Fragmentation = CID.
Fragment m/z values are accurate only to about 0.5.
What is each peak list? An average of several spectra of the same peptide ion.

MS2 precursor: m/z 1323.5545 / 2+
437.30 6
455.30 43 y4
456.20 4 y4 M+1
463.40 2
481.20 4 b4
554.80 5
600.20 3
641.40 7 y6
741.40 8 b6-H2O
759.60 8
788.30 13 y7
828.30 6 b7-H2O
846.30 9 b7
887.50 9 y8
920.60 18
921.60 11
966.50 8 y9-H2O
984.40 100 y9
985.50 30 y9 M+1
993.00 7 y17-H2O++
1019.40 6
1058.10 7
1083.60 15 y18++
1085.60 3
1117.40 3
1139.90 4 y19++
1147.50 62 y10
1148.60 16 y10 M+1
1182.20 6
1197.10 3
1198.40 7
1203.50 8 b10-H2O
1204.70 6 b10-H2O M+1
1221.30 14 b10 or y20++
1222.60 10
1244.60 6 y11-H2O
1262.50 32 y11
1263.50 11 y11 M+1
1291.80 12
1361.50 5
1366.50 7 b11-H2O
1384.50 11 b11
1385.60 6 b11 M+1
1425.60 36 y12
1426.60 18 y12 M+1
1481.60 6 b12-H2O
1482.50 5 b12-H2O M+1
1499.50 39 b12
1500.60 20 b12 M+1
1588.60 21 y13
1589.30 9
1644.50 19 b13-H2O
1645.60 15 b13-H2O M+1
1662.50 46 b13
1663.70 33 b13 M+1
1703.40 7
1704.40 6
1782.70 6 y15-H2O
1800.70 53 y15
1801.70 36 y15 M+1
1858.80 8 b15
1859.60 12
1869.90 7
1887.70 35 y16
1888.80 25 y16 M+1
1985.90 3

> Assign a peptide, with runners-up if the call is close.
FGYIYDSPDYYDYPVM[+15.9949]SVPSDH (near certain, 99%)

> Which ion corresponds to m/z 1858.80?
m/z 1858.80 is identified as b15, representing the first 15 residues (FGYIYDSPDYYDYPV), charge 1+.

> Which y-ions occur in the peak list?
y4, y6, y7, y8, y9, y10, y11, y12, y13, y15, y16, y18 and y19.

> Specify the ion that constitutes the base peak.
m/z 984.40 is due to y9, that is, the last 9 residues (PVMSVPSDH), charge 1+.